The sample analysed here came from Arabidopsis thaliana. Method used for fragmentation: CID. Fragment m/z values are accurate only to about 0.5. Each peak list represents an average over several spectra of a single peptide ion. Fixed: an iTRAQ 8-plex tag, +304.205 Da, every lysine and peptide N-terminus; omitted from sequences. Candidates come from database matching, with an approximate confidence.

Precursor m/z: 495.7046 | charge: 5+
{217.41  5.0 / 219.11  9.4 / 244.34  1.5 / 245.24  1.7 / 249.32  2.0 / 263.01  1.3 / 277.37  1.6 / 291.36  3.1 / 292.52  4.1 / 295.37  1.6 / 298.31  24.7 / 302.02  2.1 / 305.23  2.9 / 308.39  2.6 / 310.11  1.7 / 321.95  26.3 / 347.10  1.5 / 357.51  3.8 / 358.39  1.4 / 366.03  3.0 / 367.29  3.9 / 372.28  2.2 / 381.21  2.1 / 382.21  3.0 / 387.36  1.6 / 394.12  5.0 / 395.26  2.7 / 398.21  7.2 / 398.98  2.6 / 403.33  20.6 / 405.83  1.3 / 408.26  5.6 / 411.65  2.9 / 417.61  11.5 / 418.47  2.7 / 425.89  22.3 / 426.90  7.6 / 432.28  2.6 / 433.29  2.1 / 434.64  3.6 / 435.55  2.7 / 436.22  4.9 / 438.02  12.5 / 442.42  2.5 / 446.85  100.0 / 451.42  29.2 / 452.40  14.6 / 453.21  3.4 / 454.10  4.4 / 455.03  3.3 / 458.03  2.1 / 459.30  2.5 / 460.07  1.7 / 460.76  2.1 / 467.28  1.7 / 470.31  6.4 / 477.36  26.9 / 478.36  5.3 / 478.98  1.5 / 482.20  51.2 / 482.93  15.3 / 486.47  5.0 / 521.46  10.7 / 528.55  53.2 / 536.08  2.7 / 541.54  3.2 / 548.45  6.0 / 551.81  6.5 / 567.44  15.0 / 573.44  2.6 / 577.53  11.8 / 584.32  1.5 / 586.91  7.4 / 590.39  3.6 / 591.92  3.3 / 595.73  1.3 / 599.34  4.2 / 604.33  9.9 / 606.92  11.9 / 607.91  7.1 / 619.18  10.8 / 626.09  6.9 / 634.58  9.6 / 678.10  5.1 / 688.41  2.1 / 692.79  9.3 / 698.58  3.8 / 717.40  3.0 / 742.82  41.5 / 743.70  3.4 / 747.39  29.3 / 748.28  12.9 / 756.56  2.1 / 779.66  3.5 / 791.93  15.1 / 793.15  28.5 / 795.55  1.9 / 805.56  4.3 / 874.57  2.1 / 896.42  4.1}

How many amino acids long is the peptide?
The peptide has 13 residues.

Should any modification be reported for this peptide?
No, nothing to report.

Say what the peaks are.
451.42  y1 +K
446.85  y5(2+)
634.58  y8(2+) +FEV
425.89  b2(2+) +LK
482.20  b3(2+) +L
604.33  b5(2+) +PF
742.82  b7(2+) +FE
791.93  b8(2+) +V
747.39  y10-H2O(2+)

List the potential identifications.
LKLPFFEVPTGWK
Assignment confidence: high, 99%

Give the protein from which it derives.
Phosphoglucomutase, chloroplastic (PGMP, Q9SCY0), residues 405 to 417.

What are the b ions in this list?
b2, b3, b5, b7 and b8.